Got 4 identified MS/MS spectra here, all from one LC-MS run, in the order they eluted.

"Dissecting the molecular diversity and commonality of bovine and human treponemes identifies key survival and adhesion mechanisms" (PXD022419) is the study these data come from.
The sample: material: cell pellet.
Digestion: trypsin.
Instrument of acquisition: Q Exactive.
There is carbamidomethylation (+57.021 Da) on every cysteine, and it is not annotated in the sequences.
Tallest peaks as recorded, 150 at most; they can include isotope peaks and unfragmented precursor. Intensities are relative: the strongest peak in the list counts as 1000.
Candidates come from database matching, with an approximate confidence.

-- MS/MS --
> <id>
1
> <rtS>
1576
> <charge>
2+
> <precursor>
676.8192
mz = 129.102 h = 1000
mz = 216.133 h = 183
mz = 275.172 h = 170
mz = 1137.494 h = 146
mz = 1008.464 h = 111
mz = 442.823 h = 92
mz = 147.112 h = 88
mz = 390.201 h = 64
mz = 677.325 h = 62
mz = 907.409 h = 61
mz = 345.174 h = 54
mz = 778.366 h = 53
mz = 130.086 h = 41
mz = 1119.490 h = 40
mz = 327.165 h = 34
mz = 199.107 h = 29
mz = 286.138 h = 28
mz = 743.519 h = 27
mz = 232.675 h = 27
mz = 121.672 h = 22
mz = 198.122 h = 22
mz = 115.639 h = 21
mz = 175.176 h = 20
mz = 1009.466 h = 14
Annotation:
147.112 → y1+
275.172 → y3+
390.201 → y4+
778.366 → y7+
907.409 → y8+
1008.464 → y9+
1137.494 → y10+
216.133 → b2+
345.174 → b3+
129.102 → y1-H2O+
130.086 → y1-NH3+
1119.490 → y10-H2O+
198.122 → b2-H2O+
199.107 → b2-NH3+
327.165 → b3-H2O+
1009.466 → y9+ M+1
Best hit: SKETETWTN(deam)GAK
Reliability: 98%

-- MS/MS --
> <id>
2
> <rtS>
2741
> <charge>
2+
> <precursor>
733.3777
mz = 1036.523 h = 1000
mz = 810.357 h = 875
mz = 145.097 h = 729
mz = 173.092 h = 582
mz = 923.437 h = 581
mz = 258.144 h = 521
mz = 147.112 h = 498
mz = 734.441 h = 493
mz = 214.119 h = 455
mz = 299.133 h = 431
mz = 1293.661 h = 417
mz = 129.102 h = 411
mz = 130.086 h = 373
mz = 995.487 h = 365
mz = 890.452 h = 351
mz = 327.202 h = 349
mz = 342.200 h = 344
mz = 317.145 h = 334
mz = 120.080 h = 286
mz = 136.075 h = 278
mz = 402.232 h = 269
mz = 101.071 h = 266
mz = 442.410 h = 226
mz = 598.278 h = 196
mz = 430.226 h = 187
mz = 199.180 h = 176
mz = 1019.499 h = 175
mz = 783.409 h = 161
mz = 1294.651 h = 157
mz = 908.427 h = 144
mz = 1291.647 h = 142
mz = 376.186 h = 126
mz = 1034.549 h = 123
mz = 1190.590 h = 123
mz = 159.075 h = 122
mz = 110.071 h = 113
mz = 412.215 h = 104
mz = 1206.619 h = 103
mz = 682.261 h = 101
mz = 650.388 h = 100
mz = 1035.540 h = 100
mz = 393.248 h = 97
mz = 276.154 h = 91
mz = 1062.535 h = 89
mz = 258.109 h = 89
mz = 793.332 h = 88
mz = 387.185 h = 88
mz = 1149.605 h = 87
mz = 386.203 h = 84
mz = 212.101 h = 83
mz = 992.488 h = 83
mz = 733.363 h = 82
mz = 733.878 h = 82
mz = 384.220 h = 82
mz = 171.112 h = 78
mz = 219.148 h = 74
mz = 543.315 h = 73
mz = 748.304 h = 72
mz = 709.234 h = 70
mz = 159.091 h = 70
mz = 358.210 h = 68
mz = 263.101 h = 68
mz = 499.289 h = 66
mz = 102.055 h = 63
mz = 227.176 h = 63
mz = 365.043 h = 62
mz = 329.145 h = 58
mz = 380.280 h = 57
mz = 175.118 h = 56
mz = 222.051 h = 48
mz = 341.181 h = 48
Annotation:
147.112 → y1+
276.154 → y2+
810.357 → y7+
923.437 → y8+
1036.523 → y9+
1149.605 → y10+
1206.619 → y11+
1293.661 → y12+
173.092 → b2+
317.145 → b4+
430.226 → b5+
543.315 → b6+
890.452 → b9+
1062.535 → b11+
1190.590 → b12+
129.102 → y1-H2O+
130.086 → y1-NH3+
258.144 → y2-H2O+
386.203 → y3-H2O+
387.185 → y3-NH3+
793.332 → y7-NH3+
1019.499 → y9-NH3+
299.133 → b4-H2O+
412.215 → b5-H2O+
145.097 → a2+
402.232 → a5+
1034.549 → a11+
159.075 → AS internal
171.112 → GI internal
199.180 → II-CO internal
227.176 → II internal
258.109 → QE internal
329.145 → AQE internal
101.071 → imm Q
102.055 → imm E
Best hit: TASGIIIPDTAQEK, carrying a sodium ion in place of a proton (+21.982 Da) at an undetermined site
Reliability: 90%

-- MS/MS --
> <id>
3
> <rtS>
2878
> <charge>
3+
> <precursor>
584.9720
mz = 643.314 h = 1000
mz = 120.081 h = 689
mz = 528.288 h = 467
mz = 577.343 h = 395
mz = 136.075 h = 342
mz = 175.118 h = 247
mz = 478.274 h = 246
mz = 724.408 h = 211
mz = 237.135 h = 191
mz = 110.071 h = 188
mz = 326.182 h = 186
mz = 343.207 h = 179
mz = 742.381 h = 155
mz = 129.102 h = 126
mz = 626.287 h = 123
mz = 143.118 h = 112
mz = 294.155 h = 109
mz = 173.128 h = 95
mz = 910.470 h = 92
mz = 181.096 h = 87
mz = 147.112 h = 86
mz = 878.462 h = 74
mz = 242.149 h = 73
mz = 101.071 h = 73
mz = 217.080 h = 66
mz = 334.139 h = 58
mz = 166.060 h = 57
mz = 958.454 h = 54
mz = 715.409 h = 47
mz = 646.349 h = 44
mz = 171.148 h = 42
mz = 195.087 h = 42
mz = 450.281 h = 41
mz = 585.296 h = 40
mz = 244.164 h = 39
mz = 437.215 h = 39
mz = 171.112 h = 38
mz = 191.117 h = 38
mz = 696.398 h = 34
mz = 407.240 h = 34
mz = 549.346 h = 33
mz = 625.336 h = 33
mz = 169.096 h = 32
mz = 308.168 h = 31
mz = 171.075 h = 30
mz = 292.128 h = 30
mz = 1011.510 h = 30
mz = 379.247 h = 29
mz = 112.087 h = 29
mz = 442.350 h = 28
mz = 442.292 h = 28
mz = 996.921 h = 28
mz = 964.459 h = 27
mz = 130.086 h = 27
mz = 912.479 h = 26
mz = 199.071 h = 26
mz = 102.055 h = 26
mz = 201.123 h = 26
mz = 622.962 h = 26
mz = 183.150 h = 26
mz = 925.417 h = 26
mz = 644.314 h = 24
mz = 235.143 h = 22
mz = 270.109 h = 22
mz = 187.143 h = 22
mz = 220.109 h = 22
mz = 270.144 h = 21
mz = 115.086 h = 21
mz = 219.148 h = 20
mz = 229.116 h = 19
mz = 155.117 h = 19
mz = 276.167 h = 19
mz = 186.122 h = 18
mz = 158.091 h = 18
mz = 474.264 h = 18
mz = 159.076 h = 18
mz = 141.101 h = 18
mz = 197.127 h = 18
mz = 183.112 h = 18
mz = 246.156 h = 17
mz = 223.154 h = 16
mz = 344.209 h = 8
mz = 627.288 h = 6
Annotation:
175.118 → y1+
246.156 → y2+
343.207 → y3+
528.288 → y5+
643.314 → y6+
742.381 → y7+
958.454 → y9+
237.135 → b2+
294.155 → b3+
407.240 → b4+
478.274 → b5+
577.343 → b6+
724.408 → b7+
910.470 → b9+
1011.510 → b10+
158.091 → y1-NH3+
326.182 → y3-NH3+
626.287 → y6-NH3+
450.281 → a5+
549.346 → a6+
141.101 → PA-CO internal
143.118 → GI-CO internal
169.096 → PA internal
171.112 → GI internal
173.128 → TV-CO internal
183.112 → TV-H2O internal
195.087 → HG internal
199.071 → DT-H2O internal
201.123 → TV internal
217.080 → DT internal
242.149 → GIA internal
308.168 → HGI internal
334.139 → FAD internal
101.071 → imm Q
110.071 → imm H
112.087 → imm R-NH3
120.081 → imm F
344.209 → y3+ M+1
627.288 → y6-NH3+ M+1
644.314 → y6+ M+1
Best hit: VHGIAVFADTVN(deam)GQPAR
Reliability: 99%

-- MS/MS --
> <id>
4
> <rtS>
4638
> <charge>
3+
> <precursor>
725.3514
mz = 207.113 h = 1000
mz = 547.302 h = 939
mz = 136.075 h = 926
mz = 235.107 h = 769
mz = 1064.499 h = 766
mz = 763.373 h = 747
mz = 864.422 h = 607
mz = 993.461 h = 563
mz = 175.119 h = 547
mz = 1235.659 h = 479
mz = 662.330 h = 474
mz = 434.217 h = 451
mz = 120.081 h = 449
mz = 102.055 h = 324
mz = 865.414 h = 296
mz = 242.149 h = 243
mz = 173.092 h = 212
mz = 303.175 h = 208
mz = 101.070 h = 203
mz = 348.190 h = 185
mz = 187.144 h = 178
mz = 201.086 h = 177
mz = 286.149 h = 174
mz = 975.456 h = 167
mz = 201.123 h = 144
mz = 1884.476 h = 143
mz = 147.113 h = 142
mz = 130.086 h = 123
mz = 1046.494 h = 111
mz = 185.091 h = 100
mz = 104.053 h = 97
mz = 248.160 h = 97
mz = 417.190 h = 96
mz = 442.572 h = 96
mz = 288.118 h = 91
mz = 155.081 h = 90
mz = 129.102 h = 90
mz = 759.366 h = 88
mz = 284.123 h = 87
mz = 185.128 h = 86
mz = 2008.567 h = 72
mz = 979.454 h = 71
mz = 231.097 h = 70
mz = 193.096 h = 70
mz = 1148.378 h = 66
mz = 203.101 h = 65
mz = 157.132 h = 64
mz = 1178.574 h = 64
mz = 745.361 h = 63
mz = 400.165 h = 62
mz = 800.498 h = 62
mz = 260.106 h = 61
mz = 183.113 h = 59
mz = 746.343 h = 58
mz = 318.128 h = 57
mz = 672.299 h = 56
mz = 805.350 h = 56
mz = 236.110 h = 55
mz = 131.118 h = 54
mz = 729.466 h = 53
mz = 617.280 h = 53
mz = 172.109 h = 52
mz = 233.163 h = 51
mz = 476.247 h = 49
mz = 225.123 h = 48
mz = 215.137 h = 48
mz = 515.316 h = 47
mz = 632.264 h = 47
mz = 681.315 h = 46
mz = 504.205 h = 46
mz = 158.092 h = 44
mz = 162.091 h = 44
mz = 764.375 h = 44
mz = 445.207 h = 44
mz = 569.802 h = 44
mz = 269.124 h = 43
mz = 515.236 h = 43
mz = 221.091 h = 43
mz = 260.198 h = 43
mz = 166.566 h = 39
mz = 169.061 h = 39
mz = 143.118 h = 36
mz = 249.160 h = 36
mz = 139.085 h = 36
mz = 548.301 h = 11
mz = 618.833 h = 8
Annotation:
175.119 → y1+
303.175 → y2+
434.217 → y3+
547.302 → y4+
662.330 → y5+
763.373 → y6+
864.422 → y7+
993.461 → y8+
1064.499 → y9+
235.107 → b2+
348.190 → b3+
476.247 → b4+
158.092 → y1-NH3+
286.149 → y2-NH3+
417.190 → y3-NH3+
745.361 → y6-H2O+
746.343 → y6-NH3+
975.456 → y8-H2O+
1046.494 → y9-H2O+
759.366 → b7-H2O+
979.454 → b9-H2O+
207.113 → a2+
155.081 → AT-H2O internal
157.132 → LA-CO internal
173.092 → AT internal
185.091 → TT-H2O internal
185.128 → LA internal
193.096 → GY-CO internal
201.086 → AE internal
203.101 → TT internal
221.091 → GY internal
231.097 → TE internal
242.149 → IQ internal
260.106 → MQ internal
288.118 → TEG internal
318.128 → TTD internal
101.070 → imm Q
102.055 → imm E
104.053 → imm M
120.081 → imm F
136.075 → imm Y
236.110 → b2+ M+1
548.301 → y4+ M+1
764.375 → y6+ M+1
Best hit: SFIQATEGYLAETTDIMQR
Reliability: 99%